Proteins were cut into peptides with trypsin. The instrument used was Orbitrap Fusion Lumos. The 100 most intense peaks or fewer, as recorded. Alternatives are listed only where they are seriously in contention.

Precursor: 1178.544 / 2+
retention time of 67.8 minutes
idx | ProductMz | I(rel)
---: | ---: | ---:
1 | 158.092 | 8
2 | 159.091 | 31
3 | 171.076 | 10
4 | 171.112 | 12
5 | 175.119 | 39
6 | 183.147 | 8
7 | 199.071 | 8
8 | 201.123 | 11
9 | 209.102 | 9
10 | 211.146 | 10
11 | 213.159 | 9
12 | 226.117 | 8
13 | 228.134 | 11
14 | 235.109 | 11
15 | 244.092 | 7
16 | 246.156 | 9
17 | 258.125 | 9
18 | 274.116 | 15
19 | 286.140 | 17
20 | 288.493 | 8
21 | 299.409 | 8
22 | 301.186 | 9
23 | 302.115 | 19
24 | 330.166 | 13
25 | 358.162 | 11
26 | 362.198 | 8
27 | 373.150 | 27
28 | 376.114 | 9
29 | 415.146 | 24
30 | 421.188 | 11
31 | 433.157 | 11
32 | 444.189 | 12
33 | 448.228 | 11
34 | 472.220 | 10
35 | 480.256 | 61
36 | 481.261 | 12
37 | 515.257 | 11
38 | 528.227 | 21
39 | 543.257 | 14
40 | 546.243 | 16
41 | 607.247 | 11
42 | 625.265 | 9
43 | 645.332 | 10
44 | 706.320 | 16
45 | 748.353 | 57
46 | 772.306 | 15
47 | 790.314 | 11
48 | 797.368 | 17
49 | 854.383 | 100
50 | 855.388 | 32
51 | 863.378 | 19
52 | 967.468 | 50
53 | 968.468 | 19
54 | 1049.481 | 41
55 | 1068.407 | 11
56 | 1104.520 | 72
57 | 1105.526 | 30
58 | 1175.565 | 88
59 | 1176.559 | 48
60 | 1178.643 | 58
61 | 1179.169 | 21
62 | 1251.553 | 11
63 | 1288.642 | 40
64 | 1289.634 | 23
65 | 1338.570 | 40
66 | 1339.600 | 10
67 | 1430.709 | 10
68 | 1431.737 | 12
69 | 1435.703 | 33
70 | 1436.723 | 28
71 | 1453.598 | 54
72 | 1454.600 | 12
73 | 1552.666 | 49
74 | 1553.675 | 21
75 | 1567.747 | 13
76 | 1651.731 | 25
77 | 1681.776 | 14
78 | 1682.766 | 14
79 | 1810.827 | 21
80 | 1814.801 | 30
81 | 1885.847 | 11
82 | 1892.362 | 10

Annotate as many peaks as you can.
y1-NH3 at 158.092 | int. IG at 171.112 | y1 at 175.119 | b2-H2O at 199.071 | int. AH at 209.102 | int. SF at 235.109 | y2 at 246.156 | int. TDL at 330.166 | int. DLE at 358.162 | int. EDM at 376.114 | b4-H2O at 415.146 | b4 at 433.157 | y4 at 480.256 | y4 13C at 481.261 | b5-H2O at 528.227 | b5 at 546.243 | b7-H2O at 772.306 | b7 at 790.314 | y7 at 797.368 | y8 at 854.383 | y8 13C at 855.388 | y9 at 967.468 | y9 13C at 968.468 | b9 at 1068.407 | y10 at 1104.520 | y10 13C at 1105.526 | y11 at 1175.565 | y11 13C at 1176.559 | y12 at 1288.642 | y13 at 1435.703 | y15 at 1681.776 | y15 13C at 1682.766 | y16 at 1810.827

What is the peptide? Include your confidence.
ESTDLEDMFIAHIGAMDSFAR (90%)

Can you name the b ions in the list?
b4, b5, b7 and b9.

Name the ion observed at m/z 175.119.
m/z 175.119 is assigned as y1, that is, the last residue (R), charge 1+.